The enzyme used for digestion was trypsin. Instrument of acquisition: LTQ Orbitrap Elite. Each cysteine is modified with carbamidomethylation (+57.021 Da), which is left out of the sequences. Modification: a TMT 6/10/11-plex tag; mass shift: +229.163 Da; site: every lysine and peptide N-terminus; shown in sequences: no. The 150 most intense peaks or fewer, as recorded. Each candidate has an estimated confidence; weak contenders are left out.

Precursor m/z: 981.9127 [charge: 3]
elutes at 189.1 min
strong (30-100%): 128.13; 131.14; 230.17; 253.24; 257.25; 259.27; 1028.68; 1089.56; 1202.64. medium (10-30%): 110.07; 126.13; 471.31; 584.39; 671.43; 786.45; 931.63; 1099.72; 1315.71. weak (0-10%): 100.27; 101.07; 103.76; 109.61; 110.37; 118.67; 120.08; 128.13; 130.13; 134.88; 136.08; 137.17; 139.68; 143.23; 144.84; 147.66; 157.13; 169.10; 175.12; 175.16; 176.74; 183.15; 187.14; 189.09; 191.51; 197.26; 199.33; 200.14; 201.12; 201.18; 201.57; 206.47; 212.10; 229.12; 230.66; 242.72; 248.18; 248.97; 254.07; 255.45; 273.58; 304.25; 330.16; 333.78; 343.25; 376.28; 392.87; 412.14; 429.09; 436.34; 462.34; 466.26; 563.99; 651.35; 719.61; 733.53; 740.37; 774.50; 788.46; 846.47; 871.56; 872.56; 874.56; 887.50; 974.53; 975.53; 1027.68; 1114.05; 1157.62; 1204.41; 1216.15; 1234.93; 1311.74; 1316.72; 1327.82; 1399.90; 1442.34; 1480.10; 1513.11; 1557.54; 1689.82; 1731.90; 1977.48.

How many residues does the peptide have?
It has 21 residues.

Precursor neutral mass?
2942.716 Da, which is the difference m/z − 1.00728 multiplied by 3.

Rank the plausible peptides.
LQLSDTSDIISTLDLAPPTKK - 99%

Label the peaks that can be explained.
y1 +K = 376.28, y2 +K = 733.53, y4 +PT = 931.63, y5 +P = 1028.68, y6 +A = 1099.72, y8 +DL = 1327.82, b1 +L = 343.25, b2 +Q = 471.31, b3 +L = 584.39, b4 +S = 671.43, b5 +D = 786.45, b6 +T = 887.50, b7 +S = 974.53, b8 +D = 1089.56, b9 +I = 1202.64, b10 +I = 1315.71, b14 = 1731.90, int(AP) = 169.10, int(TS) = 189.09, int(LS) = 201.12, int(DI) = 229.12, int(TLD) = 330.16, Imm-Q = 101.07, cleaved tag = 230.17, tag reporter = 126.13, tag reporter = 128.13, tag reporter = 128.13, tag reporter = 130.13, tag reporter = 131.14, b7 isotope = 975.53, b10 isotope = 1316.72

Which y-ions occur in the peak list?
y1, y2, y4, y5, y6 and y8.

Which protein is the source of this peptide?
Cohesin complex subunit SCC1 (MGAL_10B055181, A0A8B6F6A6), residues 374 to 394 (other genes whose proteins hold it: 1).

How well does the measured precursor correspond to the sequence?
The deviation from the calculated m/z of 981.9122 is +0.5 ppm.